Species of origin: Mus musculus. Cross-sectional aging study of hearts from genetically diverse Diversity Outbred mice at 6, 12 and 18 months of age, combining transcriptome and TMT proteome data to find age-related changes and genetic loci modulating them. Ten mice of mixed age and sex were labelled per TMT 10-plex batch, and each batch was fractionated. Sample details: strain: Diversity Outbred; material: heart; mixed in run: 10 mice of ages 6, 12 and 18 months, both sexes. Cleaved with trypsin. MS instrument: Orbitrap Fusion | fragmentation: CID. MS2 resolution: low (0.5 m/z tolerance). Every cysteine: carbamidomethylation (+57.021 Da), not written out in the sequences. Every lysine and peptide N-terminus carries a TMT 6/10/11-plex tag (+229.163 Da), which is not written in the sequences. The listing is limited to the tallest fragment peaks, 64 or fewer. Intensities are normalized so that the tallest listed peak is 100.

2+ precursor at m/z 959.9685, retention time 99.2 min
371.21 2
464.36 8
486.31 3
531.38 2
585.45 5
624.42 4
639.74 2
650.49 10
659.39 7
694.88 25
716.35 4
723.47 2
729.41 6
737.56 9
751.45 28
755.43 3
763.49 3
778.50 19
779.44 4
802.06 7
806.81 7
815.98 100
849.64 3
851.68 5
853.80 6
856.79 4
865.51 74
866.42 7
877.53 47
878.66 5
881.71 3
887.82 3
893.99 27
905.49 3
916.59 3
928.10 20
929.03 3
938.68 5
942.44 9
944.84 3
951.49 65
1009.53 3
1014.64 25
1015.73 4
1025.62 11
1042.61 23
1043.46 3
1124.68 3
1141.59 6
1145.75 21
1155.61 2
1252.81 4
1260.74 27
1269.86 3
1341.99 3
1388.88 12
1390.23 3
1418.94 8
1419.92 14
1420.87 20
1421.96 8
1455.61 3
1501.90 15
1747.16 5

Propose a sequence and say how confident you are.
AYWQVHMDQLEVGN, probability 99%

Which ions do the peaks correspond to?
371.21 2 none
464.36 8 b2
486.31 3 none
531.38 2 y5
585.45 5 none
624.42 4 none
639.74 2 none
650.49 10 b3
659.39 7 y6
694.88 25 b9^2
716.35 4 none
723.47 2 none
729.41 6 none
737.56 9 none
751.45 28 b10^2
755.43 3 none
763.49 3 none
778.50 19 b4
779.44 4 b4 isotope
802.06 7 none
806.81 7 none
815.98 100 b11^2
849.64 3 a5
851.68 5 none
853.80 6 none
856.79 4 none
865.51 74 b12^2
866.42 7 none
877.53 47 b5
878.66 5 b5 isotope
881.71 3 none
887.82 3 none
893.99 27 b13^2
905.49 3 y8
916.59 3 none
928.10 20 none
929.03 3 none
938.68 5 none
942.44 9 none
944.84 3 none
951.49 65 none
1009.53 3 none
1014.64 25 b6
1015.73 4 b6 isotope
1025.62 11 y9-NH3
1042.61 23 y9
1043.46 3 y9 isotope
1124.68 3 y10-NH3
1141.59 6 y10
1145.75 21 b7
1155.61 2 none
1252.81 4 none
1260.74 27 b8
1269.86 3 y11
1341.99 3 none
1388.88 12 b9
1390.23 3 none
1418.94 8 none
1419.92 14 none
1420.87 20 none
1421.96 8 none
1455.61 3 none
1501.90 15 b10
1747.16 5 none

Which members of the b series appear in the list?
b2, b3, b4, b5, b6, b7, b8, b9, b10, b11, b12 and b13.